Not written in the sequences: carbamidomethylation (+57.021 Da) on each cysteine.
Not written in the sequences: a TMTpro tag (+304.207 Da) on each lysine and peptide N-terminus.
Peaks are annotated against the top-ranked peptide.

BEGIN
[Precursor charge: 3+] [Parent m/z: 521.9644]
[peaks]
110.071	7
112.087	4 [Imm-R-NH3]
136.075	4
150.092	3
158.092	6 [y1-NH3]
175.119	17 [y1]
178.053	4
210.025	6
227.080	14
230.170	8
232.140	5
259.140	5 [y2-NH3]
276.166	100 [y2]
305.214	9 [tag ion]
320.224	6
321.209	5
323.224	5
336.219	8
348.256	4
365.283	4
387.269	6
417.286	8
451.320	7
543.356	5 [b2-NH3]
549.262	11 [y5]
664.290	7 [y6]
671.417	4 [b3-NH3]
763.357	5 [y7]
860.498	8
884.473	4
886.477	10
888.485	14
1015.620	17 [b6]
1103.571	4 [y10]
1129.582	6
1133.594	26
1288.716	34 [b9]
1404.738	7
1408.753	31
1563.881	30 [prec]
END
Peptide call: RVQIVDTGDTR 0.99
Modifications: only the fixed ones | Calculated mass: 1562.8701 Da | Mass error: +0.8 ppm | Intensity explained: 55% | Bonds covered: 6 of 10 | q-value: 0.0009 | Order taken from the database: V2-I4, T7-D9

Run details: For digestion, trypsin was used. Measured on Orbitrap Exploris 480. Fragments with a clear isotope pattern were recalculated as singly charged ions.